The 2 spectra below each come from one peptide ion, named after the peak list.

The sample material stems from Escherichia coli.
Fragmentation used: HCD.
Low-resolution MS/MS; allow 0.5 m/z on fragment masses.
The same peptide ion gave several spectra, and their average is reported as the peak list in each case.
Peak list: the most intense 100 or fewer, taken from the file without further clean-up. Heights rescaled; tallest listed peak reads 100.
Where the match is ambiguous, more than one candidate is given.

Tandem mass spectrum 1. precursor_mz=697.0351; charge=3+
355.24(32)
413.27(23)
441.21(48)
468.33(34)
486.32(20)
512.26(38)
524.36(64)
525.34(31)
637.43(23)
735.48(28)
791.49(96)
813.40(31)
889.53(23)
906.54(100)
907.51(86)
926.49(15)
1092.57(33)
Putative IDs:
#1 LSLATPVDEAWDGPLSL[Label:13C(6)]NGK [fairly confident, 90%]
Peak assignments:
906.54: y9
791.49: y8
524.36: y5
468.33: b5-H2O
1092.57: y10
889.53: y9-NH3
637.43: y6
486.32: b5
926.49: b9

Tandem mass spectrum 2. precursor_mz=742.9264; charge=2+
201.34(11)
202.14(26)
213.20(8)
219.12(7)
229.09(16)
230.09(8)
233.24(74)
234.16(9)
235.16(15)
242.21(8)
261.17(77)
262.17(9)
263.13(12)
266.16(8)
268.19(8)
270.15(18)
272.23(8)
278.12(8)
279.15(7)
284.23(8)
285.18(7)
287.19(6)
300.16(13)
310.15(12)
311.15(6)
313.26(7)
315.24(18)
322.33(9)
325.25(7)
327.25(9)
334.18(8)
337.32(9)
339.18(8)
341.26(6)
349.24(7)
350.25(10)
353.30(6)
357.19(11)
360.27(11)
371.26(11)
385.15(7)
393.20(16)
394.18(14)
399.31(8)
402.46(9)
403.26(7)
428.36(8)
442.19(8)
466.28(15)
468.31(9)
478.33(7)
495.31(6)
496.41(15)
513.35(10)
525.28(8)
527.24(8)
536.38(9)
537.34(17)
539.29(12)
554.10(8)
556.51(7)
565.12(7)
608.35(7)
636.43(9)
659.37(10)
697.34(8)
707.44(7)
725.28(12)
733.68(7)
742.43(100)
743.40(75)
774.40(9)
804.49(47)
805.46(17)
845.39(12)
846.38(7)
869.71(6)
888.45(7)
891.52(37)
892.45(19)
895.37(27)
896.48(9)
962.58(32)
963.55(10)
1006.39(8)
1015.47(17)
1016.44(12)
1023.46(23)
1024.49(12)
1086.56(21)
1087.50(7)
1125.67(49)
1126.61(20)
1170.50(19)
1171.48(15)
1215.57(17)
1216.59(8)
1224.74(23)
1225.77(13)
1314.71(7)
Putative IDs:
#1 FLVYASPAVAEAL[Label:13C(6)]K [confident, 99%]
Peak assignments:
261.17: b2
233.24: a2
1125.67: y11
804.49: y8
891.52: y9
962.58: y10
1224.74: y12
1126.61: y11 isotope
892.45: y9 isotope
537.34: y5
805.46: y8 isotope
466.28: y4
1225.77: y12 isotope
360.27: b3
963.55: y10 isotope
337.32: y3
636.43: y6
266.16: y2
707.44: y7
495.31: a4